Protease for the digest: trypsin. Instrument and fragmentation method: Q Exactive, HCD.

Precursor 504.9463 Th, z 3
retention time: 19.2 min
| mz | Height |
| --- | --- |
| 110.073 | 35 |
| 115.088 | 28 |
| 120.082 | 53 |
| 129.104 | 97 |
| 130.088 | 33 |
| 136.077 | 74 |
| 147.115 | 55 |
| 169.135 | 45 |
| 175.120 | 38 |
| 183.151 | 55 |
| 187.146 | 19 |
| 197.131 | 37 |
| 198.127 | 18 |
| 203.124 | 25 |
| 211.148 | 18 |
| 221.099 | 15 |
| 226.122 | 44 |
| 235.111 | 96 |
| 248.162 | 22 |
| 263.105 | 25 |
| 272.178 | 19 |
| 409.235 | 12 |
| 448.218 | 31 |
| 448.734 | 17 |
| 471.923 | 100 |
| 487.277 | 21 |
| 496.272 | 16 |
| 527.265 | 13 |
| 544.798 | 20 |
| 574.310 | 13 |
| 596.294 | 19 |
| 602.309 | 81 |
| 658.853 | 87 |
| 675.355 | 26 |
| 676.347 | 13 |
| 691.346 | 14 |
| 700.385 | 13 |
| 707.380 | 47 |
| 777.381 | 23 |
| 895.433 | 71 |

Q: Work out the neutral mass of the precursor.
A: Multiplying (m/z − 1.00728) by 3 gives a neutral mass of 1511.817 Da.

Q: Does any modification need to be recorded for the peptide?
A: No, there is none to report.

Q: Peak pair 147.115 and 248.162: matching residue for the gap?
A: A gap of 101.047 fits threonine (T), residue mass 101.048.

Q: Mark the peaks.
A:
471.923 y13+++
129.104 y1-H2O
658.853 y12++
602.309 y11++
147.115 y1
707.380 y13++
169.135 a2
197.131 b2
130.088 y1-NH3
248.162 y2
487.277 y9++
544.798 y10++

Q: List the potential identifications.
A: VPLDDSNRPASLTK
Confidence: almost certain